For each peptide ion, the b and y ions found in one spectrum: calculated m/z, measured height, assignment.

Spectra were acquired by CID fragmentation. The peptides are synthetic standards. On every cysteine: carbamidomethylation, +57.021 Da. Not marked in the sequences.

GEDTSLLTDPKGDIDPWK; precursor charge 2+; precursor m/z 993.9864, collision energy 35
<pre>
  302.10 | 1.00 <b3>
  333.19 | 3.00 <y2>
  403.15 | 3.00 <b4>
  430.24 | 25.00 <y3>
  545.27 | 2.00 <y4>
  579.29 | 2.00 <b11++>
  585.79 | 5.00 <y10++>
  603.26 | 5.00 <b6>
  658.36 | 11.00 <y5>
  692.86 | 2.00 <y12++>
  716.35 | 11.00 <b7>
  721.85 | 2.00 <b14++>
  749.40 | 4.00 <y13++>
  773.38 | 5.00 <y6>
  779.37 | 2.00 <b15++>
  792.92 | 9.00 <y14++>
  817.39 | 10.00 <b8>
  827.89 | 5.00 <b16++>
  830.40 | 8.00 <y7>
  843.44 | 12.00 <y15++>
  900.95 | 7.00 <y16++>
  920.93 | 10.00 <b17++>
  932.42 | 31.01 <b9>
  958.50 | 10.00 <y8>
  965.48 | 30.00 <y17++>
  1029.47 | 2.00 <b10>
  1055.55 | 100.00 <y9>
  1157.57 | 4.00 <b11>
  1170.58 | 15.00 <y10>
  1214.59 | 2.00 <b12>
  1271.63 | 18.01 <y11>
  1329.62 | 15.00 <b13>
  1384.71 | 15.00 <y12>
  1442.70 | 6.00 <b14>
  1497.79 | 1.00 <y13>
  1557.73 | 50.98 <b15>
  1584.83 | 2.00 <y14>
  1840.86 | 2.00 <b17>
</pre>

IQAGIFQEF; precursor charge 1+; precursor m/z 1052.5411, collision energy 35
<pre>
  370.21 | 5.00 <b4>
  423.19 | 6.00 <y3>
  483.29 | 17.00 <b5>
  570.26 | 33.01 <y4>
  630.36 | 35.01 <b6>
  683.34 | 2.00 <y5>
  740.36 | 24.00 <y6>
  758.42 | 50.98 <b7>
  811.40 | 83.98 <y7>
  887.46 | 100.00 <b8>
  939.46 | 5.00 <y8>
</pre>

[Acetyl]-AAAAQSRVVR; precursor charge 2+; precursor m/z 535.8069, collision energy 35
<pre>
  175.12 | 35.01 <y1>
  185.09 | 42.99 <b2>
  256.13 | 50.00 <b3>
  274.19 | 8.00 <y2>
  308.70 | 3.00 <y5++>
  327.17 | 21.00 <b4>
  349.68 | 1.00 <b7++>
  372.73 | 2.00 <y6++>
  373.26 | 20.00 <y3>
  408.25 | 7.00 <y7++>
  443.76 | 15.00 <y8++>
  455.22 | 1.00 <b5>
  479.28 | 9.00 <y9++>
  529.36 | 2.00 <y4>
  542.26 | 2.00 <b6>
  616.39 | 6.00 <y5>
  698.36 | 21.00 <b7>
  744.45 | 4.00 <y6>
  797.43 | 25.00 <b8>
  815.48 | 5.00 <y7>
  886.52 | 2.00 <y8>
  896.49 | 100.00 <b9>
</pre>

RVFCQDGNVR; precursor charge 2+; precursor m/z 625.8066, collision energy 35
<pre>
  274.19 | 1.00 <y2>
  403.25 | 4.00 <b3>
  445.25 | 100.00 <y4>
  538.75 | 3.00 <b9++>
  560.28 | 2.00 <y5>
  563.28 | 4.00 <b4>
  688.34 | 2.00 <y6>
  691.33 | 4.00 <b5>
  806.36 | 95.02 <b6>
  848.37 | 3.00 <y7>
  863.38 | 2.00 <b7>
  977.43 | 10.00 <b8>
  995.44 | 7.00 <y8>
  1076.49 | 9.00 <b9>
  1094.50 | 7.00 <y9>
</pre>

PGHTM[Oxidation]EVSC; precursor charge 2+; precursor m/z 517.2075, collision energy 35
<pre>
  179.05 | 37.99 <y1>
  266.08 | 77.00 <y2>
  292.14 | 3.00 <b3>
  365.15 | 5.00 <y3>
  384.67 | 8.00 <b7++>
  393.19 | 5.00 <b4>
  428.19 | 12.00 <b8++>
  440.17 | 5.00 <y7++>
  468.68 | 17.00 <y8++>
  494.19 | 15.00 <y4>
  540.22 | 6.00 <b5>
  641.23 | 7.00 <y5>
  669.27 | 10.00 <b6>
  742.27 | 4.00 <y6>
  768.33 | 100.00 <b7>
  855.37 | 52.98 <b8>
</pre>

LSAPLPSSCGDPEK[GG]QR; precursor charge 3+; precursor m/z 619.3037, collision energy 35
<pre>
  201.12 | 2.00 <b2>
  272.16 | 1.00 <b3>
  386.21 | 11.00 <y5++>
  482.30 | 3.00 <b5>
  545.32 | 2.00 <y3>
  579.35 | 1.00 <b6>
  595.76 | 1.00 <y9++>
  687.81 | 36.01 <y11++>
  744.35 | 2.00 <y12++>
  771.41 | 6.00 <y5>
  792.88 | 100.00 <y13++>
  828.39 | 18.01 <y14++>
  871.91 | 13.00 <y15++>
  1085.49 | 1.00 <b11>
</pre>